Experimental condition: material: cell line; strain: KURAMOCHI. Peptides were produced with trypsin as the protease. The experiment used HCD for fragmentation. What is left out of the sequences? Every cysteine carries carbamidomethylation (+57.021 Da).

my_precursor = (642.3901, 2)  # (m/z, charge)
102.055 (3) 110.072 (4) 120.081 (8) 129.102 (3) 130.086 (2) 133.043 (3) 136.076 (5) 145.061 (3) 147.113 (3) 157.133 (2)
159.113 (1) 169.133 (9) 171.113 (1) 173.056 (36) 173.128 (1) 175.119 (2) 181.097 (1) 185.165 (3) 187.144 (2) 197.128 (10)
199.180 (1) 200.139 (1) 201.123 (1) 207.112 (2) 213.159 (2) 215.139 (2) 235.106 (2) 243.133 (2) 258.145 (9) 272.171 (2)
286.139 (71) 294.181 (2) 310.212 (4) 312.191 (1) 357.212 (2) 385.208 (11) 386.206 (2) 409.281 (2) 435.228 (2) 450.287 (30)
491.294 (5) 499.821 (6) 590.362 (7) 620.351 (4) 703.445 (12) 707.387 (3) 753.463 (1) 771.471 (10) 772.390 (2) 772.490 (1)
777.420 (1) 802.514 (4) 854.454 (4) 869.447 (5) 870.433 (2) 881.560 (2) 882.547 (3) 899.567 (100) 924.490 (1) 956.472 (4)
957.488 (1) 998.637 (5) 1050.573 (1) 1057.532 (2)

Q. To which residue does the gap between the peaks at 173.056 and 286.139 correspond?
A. The observed gap, 113.083, agrees with the residue mass of leucine or isoleucine (L/I), 113.084.

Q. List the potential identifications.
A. (carb)-EIVPVLVSTRK (99%)

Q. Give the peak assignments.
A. imm. E = 102.055, y1-H2O = 129.102, y1-NH3 = 130.086, a1 = 145.061, y1 = 147.113, internal VP-CO = 169.133, b1 = 173.056, internal IV-CO = 185.165, internal VP = 197.128, internal IV = 213.159, a2 = 258.145, b2 = 286.139, internal IVP = 310.212, a3 = 357.212, b3 = 385.208, internal IVPV = 409.281, y8²⁺ = 450.287, y4 = 491.294, y9²⁺ = 499.821, y5 = 590.362, y6 = 703.445, y7 = 802.514, y8-H2O = 881.560, y8-NH3 = 882.547, y8 = 899.567, y9 = 998.637

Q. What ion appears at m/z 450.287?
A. What appears at m/z 450.287 is y8²⁺, namely the last 8 residues (PVLVSTRK), charge 2+.

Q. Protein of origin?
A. Acetyl-CoA acetyltransferase, cytosolic (ACAT2, Q9BWD1), residues 201 to 211.